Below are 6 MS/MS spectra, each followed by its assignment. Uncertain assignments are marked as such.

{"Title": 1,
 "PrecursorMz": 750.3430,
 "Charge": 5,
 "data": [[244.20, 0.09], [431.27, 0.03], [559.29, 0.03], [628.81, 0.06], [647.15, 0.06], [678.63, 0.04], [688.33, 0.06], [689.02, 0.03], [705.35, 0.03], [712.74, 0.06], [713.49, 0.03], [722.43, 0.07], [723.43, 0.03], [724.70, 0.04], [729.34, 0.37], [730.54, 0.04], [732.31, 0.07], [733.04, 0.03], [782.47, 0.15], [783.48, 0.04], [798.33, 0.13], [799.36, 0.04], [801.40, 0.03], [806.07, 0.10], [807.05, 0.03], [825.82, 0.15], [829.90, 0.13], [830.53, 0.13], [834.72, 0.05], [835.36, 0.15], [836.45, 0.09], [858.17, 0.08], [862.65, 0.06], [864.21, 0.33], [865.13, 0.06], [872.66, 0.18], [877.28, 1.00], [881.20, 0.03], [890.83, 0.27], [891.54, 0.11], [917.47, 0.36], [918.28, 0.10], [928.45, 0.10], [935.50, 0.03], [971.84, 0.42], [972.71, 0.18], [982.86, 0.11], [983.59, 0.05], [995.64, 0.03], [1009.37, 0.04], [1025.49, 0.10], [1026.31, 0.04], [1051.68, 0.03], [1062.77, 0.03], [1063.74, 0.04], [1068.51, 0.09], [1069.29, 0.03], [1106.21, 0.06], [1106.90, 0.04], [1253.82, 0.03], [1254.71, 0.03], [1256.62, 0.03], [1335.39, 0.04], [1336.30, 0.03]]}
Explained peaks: 244.20: y2, 431.27: b4, 559.29: b5, 705.35: b6-NH3, 722.43: b6, 723.43: b6 isotope, 782.47: y20(3+), 806.07: y21(3+), 835.36: b7, 836.45: b7 isotope, 864.21: y23(3+), 917.47: y24(3+), 971.84: y25(3+), 982.86: b17(2+)
Sequence: STLEQYIYC(+57.02)SSAGVYLKNDMMPHREEDAVDPK with an M+1 precursor [likely]; else STLEQYIYC(+57.02)SSAGVYLKN(+0.98)DMMPHREEDAVDPK [unlikely]
The extra dalton could be deamidation or an isotope peak.

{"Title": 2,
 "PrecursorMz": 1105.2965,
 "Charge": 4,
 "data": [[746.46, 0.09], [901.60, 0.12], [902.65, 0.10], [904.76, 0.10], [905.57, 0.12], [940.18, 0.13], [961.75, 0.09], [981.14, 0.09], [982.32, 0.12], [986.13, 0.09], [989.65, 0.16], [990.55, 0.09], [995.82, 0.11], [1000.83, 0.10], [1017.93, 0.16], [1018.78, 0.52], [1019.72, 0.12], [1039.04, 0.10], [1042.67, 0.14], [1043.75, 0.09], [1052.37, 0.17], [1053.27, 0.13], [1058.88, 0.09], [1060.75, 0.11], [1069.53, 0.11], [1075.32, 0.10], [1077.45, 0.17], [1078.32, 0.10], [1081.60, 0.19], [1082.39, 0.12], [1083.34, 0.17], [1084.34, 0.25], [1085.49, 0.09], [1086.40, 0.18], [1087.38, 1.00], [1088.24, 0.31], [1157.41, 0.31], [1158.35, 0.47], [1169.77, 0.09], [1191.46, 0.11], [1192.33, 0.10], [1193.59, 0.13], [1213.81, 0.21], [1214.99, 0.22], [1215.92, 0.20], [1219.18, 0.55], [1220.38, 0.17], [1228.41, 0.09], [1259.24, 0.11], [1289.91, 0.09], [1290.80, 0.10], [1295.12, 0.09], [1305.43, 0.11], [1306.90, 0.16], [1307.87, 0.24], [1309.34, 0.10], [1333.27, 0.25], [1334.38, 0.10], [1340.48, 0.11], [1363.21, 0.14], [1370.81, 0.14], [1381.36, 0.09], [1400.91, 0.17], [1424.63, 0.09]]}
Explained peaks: 901.60: y8, 1017.93: y19(2+), 1157.41: y21(2+), 1213.81: y22(2+), 1306.90: y23(2+)
Sequence: C(+57.02)FIENVPSYKFTGLFWLFMGVANSDAKLYDEELQAIAK with an M+3 precursor [likely]; else C(+57.02)FIEN(+0.98)VPSYKFTGLFWLFMGVANSDAKLYDEELQAIAK with an M+2 precursor [unlikely]
The extra dalton could be deamidation or an isotope peak.

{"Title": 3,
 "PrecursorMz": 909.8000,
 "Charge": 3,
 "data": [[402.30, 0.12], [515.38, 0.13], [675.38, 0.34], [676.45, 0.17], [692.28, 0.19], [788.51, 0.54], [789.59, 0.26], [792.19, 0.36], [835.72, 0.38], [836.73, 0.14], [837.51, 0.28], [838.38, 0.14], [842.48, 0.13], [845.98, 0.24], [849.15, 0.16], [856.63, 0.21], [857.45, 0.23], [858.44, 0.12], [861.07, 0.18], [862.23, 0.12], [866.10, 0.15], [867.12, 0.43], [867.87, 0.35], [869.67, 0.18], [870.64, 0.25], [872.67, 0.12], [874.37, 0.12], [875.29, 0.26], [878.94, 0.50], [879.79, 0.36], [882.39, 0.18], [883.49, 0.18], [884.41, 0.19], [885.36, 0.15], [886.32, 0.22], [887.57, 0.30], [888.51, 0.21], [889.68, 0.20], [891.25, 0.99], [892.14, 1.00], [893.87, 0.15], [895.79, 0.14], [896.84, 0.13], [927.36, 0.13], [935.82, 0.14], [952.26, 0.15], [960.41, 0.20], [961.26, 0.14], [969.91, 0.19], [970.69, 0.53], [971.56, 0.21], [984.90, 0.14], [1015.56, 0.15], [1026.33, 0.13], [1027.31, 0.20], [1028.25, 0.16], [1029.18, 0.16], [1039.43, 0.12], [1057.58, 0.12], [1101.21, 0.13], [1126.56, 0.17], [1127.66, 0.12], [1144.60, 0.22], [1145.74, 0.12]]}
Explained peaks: 402.30: y3, 515.38: y4, 675.38: y5, 676.45: y5 isotope, 788.51: y6, 789.59: y6 isotope, 792.19: y14(2+), 835.72: y15(2+), 856.63: b16(2+), 857.45: b7, 858.44: b7 isotope, 878.94: y16(2+), 887.57: y7, 888.51: y7 isotope, 935.82: y17(2+), 1015.56: y8, 1057.58: b9, 1126.56: b10-H2O, 1127.66: b10-H2O isotope, 1144.60: b10, 1145.74: b10 isotope
Sequence: VTPLMEWLSSPAAVDNQVIC(+57.02)LNLR with an M+1 precursor [probable]
PTMs: carbamidomethylation on C20
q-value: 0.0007

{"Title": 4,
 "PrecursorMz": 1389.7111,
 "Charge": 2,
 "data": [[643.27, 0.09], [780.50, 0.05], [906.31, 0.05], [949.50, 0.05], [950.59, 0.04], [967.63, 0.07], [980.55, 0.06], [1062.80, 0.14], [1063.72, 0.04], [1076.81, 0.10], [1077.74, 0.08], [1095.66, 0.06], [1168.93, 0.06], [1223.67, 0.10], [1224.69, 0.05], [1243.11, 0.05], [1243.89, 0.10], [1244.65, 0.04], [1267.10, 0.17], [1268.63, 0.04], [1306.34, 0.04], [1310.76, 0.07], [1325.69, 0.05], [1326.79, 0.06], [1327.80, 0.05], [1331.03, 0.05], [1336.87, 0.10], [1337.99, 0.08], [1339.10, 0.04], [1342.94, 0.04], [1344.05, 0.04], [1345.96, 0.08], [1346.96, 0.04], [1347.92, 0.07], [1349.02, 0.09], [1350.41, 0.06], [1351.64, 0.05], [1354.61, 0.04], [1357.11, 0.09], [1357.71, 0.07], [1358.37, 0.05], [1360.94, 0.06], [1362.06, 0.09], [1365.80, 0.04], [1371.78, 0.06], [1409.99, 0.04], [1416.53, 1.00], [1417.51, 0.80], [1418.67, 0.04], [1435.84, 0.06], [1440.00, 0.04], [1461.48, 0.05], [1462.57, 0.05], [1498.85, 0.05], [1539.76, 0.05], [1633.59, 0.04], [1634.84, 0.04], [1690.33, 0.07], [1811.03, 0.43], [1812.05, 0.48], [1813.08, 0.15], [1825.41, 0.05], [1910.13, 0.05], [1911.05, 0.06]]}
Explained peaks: 643.27: y7, 949.50: b11-H2O, 967.63: b11, 980.55: y10, 1095.66: y11, 1223.67: y13, 1224.69: y13 isotope, 1267.10: y27(2+) or b27(2+), 1325.69: b14-NH3, 1336.87: y14, 1337.99: y14 isotope, 1435.84: y15, 1811.03: y18, 1812.05: y18 isotope, 1910.13: y19, 1911.05: y19 isotope
Sequence: NMPVLGGAGAVPFMVLGADVTHPTGAAAR with an M+1 precursor [probable]
PTMs: none
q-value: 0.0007

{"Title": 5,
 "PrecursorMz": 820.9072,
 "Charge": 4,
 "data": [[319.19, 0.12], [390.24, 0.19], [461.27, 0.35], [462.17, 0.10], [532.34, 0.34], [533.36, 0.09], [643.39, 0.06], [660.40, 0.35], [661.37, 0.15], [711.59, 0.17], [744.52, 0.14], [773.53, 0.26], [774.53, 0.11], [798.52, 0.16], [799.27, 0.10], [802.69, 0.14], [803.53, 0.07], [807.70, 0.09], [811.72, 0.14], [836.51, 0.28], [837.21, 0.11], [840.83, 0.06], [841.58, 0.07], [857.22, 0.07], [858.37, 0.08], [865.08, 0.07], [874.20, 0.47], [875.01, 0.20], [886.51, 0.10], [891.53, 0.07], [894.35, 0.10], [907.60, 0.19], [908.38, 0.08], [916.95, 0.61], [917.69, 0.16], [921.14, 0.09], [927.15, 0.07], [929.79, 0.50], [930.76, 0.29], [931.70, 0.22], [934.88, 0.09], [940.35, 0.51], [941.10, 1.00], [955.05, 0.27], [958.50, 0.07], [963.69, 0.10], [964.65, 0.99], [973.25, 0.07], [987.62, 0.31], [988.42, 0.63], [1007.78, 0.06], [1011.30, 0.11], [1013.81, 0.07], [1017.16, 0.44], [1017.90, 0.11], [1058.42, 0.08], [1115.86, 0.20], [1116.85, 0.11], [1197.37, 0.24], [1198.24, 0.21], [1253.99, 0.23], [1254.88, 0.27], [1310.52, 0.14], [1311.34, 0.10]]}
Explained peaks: 319.19: y3, 390.24: y4, 461.27: y5, 462.17: y5 isotope, 532.34: y6, 533.36: y6 isotope, 643.39: y7-NH3, 660.40: y7, 661.37: y7 isotope, 711.59: y13(2+), 773.53: y8, 774.53: y8 isotope, 798.52: b21(3+), 874.20: y24(3+) or b23(3+), 886.51: y9, 894.35: b16(2+) or y16(2+), 916.95: b24(3+), 929.79: b17(2+), 940.35: b25(3+), 987.62: b27(3+), 1058.42: b19(2+), 1115.86: b20(2+), 1197.37: b21(2+), 1253.99: b22(2+), 1310.52: b23(2+) or y24(2+)
Sequence: LKQFAAM(+15.99)VPPQHAGFFAPC(+57.02)DYLLQAAASGR with an M+2 precursor [likely]; else LKQFAAM(+15.99)VPPQ(+0.98)HAGFFAPC(+57.02)DYLLQAAASGR with an M+1 precursor [unlikely]; else LKQ(+0.98)FAAM(+15.99)VPPQHAGFFAPC(+57.02)DYLLQAAASGR with an M+1 precursor [unlikely]
The extra dalton could be deamidation or an isotope peak.

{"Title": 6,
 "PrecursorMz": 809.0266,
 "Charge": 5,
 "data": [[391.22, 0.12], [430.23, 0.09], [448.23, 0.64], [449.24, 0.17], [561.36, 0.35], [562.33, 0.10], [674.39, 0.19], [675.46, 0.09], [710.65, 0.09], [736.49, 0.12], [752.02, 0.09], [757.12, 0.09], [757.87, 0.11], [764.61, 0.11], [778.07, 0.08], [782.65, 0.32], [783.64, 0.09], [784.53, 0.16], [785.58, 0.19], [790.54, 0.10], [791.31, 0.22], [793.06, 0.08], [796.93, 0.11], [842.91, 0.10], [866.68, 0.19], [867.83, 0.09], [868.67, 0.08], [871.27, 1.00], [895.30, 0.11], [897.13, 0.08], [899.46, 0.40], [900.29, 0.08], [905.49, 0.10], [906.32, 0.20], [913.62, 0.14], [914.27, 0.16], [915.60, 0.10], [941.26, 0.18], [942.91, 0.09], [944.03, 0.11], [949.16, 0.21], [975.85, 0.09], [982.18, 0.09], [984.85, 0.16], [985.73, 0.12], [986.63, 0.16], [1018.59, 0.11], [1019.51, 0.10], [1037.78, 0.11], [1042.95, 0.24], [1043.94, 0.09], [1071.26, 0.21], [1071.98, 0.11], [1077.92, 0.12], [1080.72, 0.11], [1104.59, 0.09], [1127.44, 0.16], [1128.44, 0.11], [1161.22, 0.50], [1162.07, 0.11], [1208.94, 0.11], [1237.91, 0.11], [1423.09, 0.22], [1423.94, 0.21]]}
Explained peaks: 391.22: y3, 430.23: y4-H2O, 448.23: y4, 449.24: y4 isotope, 561.36: y5, 562.33: y5 isotope, 674.39: y6, 675.46: y6 isotope, 784.53: y14(2+) or y7-H2O, 905.49: b18(2+), 915.60: y8, 941.26: b19(2+), 944.03: y17(2+), 984.85: b20(2+), 986.63: y9, 1080.72: y20(2+), 1127.44: b23(2+) or y31-H2O(3+), 1208.94: b24(2+)
Sequence: VAVTGASGNIANHLLFMLASGEVYGKDQPIALQLLGSER with an M+1 precursor [possible]; else VAVTGASGN(+0.98)IANHLLFMLASGEVYGKDQPIALQLLGSER [unlikely]; else VAVTGASGNIAN(+0.98)HLLFMLASGEVYGKDQPIALQLLGSER [unlikely]
The extra dalton could be deamidation or an isotope peak.

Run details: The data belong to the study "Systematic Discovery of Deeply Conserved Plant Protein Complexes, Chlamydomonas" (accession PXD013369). This one is from Chlamydomonas reinhardtii. Native lysis (liquid N2 grinding, freeze-thaw, NP40 buffer, sonication) or CelLytic PN nuclear extraction; SEC (BioSep-SEC-s4000) or mixed-bed ion exchange (PolyWAX-PolyWAX-PolyCAT); trypsin digestion (SP3 or in solution); C18 desalting; 75 min topspeed CID LC-MS/MS on Orbitrap Fusion or Fusion Lumos. Conditions of this sample: run type: fraction series; strain: UTEX 2337 (cell wall-less); material: whole cells; extract: nuclear extract (CelLytic PN kit); method: size exclusion fractionation (BioSep-SEC-s4000), Orbitrap Fusion; fraction: 34. Digestion enzyme: trypsin. Fragment m/z values are accurate only to about 0.5.